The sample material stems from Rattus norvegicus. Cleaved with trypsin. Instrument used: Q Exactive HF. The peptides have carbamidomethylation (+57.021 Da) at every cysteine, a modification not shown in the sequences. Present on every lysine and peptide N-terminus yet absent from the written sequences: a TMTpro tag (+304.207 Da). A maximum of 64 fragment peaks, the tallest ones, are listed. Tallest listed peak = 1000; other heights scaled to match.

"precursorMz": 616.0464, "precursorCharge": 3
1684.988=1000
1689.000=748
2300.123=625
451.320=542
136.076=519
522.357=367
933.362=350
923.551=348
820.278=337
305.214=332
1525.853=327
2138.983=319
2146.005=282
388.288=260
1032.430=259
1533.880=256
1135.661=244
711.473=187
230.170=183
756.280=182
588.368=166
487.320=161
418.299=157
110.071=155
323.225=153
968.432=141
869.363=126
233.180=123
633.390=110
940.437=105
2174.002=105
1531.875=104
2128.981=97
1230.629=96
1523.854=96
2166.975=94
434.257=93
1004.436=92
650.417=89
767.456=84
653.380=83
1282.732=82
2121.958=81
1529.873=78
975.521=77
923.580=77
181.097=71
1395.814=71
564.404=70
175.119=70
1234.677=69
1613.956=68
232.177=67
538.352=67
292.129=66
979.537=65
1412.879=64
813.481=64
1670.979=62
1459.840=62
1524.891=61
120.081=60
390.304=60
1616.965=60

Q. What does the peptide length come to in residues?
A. Residue count: 8.

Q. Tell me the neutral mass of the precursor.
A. 1845.117 Da [(m/z − 1.00728) × 3].

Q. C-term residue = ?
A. Lysine, written K.

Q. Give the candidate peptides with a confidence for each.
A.
1. EGKPDFIK, 0.99

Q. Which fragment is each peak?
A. 120.081 immonium F, 305.214 cleaved tag, 434.257 b1, 451.320 y1, 564.404 y2, 711.473 y3, 923.551 y5, 923.580 b3, 1135.661 b5, 1282.732 b6, 1395.814 b7, 1412.879 y7

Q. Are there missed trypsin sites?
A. Zero missed sites.

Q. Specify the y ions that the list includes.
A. y1, y2, y3, y5 and y7.